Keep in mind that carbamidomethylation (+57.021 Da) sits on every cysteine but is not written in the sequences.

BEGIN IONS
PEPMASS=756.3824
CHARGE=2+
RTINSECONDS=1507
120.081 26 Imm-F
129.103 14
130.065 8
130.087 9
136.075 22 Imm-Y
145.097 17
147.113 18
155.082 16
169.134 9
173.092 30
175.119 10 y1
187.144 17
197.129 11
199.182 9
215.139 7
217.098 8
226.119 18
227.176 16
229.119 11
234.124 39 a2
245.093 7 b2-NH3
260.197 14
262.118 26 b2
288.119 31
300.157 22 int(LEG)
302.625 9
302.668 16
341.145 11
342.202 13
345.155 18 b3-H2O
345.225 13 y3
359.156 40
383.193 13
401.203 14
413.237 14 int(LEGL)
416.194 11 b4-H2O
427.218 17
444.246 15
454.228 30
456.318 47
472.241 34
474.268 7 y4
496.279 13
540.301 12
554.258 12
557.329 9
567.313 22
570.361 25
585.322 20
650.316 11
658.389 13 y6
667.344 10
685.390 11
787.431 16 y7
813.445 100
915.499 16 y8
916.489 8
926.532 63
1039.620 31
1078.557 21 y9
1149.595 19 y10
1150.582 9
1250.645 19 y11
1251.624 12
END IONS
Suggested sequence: NFTAYQEALEGLR
Certainty: 0.99
Explained intensity: 26% | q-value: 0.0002 | From protein: diaminopimelate decarboxylase (LOC100834023, A0A0Q3F4Y2) | Neutral mass: 1510.750 Da | Order not shown by the fragments: N1-F2, A8-L9, G11-L12
Likely interfering peptide: ATADLLLGADNPVIK [z=2] - 147.11 is y1, 173.09 is b2, 260.20 is y2, 359.16 is b4, 456.32 is y4, 472.24 is b5, 570.36 is y5, 585.32 is b6, 685.39 is y6, 813.45 is y8, 926.53 is y9, 1039.62 is y10

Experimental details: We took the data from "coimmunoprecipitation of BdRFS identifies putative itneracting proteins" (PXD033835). The sample material stems from Brachypodium distachyon. The sample: material: leaf; health: healthy; extract: co-immunoprecipitation eluate, in-gel trypsin digest. Digestion enzyme: trypsin. The mass spectrometer used was Q Exactive HF, with HCD as the fragmentation method.